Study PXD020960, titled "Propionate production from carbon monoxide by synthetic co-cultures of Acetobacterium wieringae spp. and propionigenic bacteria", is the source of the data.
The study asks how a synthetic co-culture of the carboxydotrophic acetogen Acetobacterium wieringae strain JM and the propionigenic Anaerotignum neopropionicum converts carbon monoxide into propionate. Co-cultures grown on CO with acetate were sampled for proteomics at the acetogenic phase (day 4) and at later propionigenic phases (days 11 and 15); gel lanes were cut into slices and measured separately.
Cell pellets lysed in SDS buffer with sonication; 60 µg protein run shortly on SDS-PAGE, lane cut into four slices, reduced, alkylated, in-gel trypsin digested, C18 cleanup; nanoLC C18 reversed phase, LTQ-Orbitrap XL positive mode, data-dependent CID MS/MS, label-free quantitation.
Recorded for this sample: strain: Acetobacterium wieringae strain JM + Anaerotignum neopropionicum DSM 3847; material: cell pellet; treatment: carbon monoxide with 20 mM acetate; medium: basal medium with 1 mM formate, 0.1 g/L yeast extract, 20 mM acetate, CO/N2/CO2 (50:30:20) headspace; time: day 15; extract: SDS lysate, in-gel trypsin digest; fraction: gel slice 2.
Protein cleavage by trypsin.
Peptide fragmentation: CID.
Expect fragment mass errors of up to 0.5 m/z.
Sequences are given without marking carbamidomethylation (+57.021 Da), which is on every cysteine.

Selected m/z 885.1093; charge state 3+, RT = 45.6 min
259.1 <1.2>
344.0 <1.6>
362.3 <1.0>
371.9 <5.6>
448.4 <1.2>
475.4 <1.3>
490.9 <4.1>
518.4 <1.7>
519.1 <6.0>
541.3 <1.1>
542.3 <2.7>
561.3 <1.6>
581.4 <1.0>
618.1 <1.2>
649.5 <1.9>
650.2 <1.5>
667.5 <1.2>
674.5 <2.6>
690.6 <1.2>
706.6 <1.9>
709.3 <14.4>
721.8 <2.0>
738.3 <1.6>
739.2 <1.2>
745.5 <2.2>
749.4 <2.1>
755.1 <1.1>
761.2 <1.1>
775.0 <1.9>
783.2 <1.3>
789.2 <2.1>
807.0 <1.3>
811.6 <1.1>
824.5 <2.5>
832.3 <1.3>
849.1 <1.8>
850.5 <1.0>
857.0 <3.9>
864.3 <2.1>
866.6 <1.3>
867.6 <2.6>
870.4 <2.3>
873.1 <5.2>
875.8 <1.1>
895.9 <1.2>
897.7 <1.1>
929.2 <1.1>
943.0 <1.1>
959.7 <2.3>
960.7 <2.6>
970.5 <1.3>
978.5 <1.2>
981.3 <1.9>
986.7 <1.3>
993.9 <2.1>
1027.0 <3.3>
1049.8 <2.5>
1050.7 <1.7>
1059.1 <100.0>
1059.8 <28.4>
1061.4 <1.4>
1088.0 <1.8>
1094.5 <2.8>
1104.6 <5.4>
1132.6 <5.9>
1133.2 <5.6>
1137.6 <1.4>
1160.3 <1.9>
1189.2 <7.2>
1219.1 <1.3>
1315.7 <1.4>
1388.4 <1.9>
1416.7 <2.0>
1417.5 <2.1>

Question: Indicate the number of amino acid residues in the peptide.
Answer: 25 residues.

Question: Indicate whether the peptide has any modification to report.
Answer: Modified: yes (oxidation on M2 and oxidation on M12).

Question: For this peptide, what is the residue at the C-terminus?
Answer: R (arginine).

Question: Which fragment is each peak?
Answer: y(6)+ 674.5, y(7)+ 745.5, y(15)++ 789.2, y(16)++ 824.5, y(9)+ 959.7, y(21)++ 1059.1, y(22)++ 1132.6, y(23)++ 1189.2

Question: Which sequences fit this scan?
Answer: EM(ox)LFPTSAIAGM(ox)GLDKDVALITDGR
How sure: 0.99
Not ruled out: n/a

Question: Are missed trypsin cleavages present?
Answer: 1, located after K16.

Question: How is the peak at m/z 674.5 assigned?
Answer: m/z 674.5 corresponds to y(6)+, i.e. the last 6 residues (LITDGR), charge 1+.

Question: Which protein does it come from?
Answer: Dihydroxy-acid dehydratase (ilvD, A0ABY6HBK0, Acetobacterium wieringae), residues 443 to 467.